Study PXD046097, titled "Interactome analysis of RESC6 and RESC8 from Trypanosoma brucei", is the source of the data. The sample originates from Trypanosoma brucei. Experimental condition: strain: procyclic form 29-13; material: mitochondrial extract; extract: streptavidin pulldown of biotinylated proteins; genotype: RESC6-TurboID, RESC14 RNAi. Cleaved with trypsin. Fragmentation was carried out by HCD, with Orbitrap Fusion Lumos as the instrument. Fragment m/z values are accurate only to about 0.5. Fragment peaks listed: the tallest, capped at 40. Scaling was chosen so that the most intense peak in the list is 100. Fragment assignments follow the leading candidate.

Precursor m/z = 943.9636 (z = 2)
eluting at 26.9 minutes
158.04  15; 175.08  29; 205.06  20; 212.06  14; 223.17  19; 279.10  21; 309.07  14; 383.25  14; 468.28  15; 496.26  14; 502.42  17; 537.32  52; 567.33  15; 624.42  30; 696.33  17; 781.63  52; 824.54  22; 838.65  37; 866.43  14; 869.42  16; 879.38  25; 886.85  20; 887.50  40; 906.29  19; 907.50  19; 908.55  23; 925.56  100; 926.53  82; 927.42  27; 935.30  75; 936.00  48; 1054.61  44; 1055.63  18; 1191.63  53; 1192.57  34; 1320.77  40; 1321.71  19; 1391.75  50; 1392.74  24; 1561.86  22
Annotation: y1 +R 175.08 | y4 +PQH 537.32 | y5 +S 624.42 | y7 +SL 824.54 | y8 +T 925.56 | y9 +E 1054.61 | y10 +H 1191.63 | y11 +E 1320.77 | y12 +A 1391.75 | y14 +GL 1561.86 | y14++ 781.63 | y15++ +N 838.65 | b2 +NP 212.06 | b4 +NG 383.25 | b5 +L 496.26 | b6 +A 567.33 | b7 +E 696.33 | y8-H2O 907.50 | y8-NH3 908.55 | b3-NH3 309.07 | a5 468.28 | precursor-H2O++ 935.30 | y9 iso1 1055.63 | y10 iso1 1192.57 | y11 iso1 1321.71 | y12 iso1 1392.74
Peptide matches:
1. NPNGLAEHETSLSPQHR - near certain
Mods: none
Formula: C78H123N27O28
Monoisotopic mass: 1885.9031 Da
Mass error: +5.1 ppm
Explained intensity: 69%
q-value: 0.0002
Protein match: Uncharacterized protein (Tb07.27E10.650, Q57ZF6)
Protein positions: 82-98
Order not shown by the fragments: N1-P2, S11-L12, P14-H16